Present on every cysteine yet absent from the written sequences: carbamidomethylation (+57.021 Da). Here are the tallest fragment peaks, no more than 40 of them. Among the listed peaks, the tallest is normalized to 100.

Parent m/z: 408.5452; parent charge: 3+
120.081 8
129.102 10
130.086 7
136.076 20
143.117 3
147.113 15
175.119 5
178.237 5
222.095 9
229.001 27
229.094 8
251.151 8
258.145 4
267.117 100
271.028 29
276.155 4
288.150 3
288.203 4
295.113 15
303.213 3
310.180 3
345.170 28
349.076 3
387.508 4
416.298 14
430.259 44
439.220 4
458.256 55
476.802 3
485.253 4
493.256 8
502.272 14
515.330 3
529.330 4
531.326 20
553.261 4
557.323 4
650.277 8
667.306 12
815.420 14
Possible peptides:
1. RMGIVNNYEK	0.99
Explained intensity: 42% | Bonds covered: 8 of 9 | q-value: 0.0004 | Observed mass: 1222.614 Da | Residues whose order the peaks leave open: R1-M2
Matched peaks:
y1-18 129.102
y1-17 130.086
imm. Y 136.076
y1 147.113
y2-18 258.145
y2 276.155
b2 288.150
b3 345.170
a4 430.259
y3 439.220
b4 458.256
a5 529.330
y4 553.261
b5 557.323
y5-17 650.277
y5 667.306

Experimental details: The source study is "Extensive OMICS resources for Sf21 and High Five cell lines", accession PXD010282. Organisms in this study: Spodoptera frugiperda and Trichoplusia ni. For digestion, trypsin was used. Peaks come from MaxQuant's processed lists, in which most multiply charged fragments are given as 1+.